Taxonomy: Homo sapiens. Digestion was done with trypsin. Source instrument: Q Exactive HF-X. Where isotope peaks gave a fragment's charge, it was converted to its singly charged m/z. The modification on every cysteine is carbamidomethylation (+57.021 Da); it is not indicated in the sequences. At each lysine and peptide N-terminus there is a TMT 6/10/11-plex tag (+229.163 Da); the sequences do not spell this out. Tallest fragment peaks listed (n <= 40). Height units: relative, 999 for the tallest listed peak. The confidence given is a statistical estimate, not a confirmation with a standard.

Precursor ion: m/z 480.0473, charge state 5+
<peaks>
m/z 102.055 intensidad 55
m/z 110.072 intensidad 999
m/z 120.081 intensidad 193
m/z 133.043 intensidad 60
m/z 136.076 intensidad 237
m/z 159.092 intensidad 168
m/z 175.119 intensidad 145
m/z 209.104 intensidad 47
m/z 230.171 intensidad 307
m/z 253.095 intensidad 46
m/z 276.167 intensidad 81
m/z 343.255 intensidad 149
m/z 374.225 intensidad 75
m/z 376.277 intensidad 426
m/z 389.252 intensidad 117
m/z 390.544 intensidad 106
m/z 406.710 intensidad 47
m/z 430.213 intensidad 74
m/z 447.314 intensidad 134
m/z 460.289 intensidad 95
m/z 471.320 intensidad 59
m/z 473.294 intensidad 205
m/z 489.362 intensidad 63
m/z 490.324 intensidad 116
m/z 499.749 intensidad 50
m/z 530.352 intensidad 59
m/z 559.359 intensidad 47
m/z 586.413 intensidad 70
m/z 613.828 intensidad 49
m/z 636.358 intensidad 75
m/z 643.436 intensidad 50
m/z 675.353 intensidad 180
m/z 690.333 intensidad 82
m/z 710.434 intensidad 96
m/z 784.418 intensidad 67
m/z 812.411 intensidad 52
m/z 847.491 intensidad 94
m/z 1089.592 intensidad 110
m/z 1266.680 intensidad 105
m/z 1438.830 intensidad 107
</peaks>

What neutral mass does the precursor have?
It is 2395.200 Da, since (m/z − 1.00728) × 5 gives that value.

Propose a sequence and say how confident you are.
* SGVSDHWALDDHHALHLTR, high, 99%

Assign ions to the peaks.
immonium H at 110.072; tag ion at 230.171; b3 at 473.294; b5 at 675.353; immonium W at 159.092; y1 at 175.119; y3 at 389.252; y6 at 710.434; y7 at 847.491; y2 at 276.167; b2 at 374.225; a6 at 784.418; b6 at 812.411; b7^2+ at 499.749; int(HA) at 209.104; b6^2+ at 406.710; int(DH) at 253.095

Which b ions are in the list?
b2, b3, b5, b6 and b7.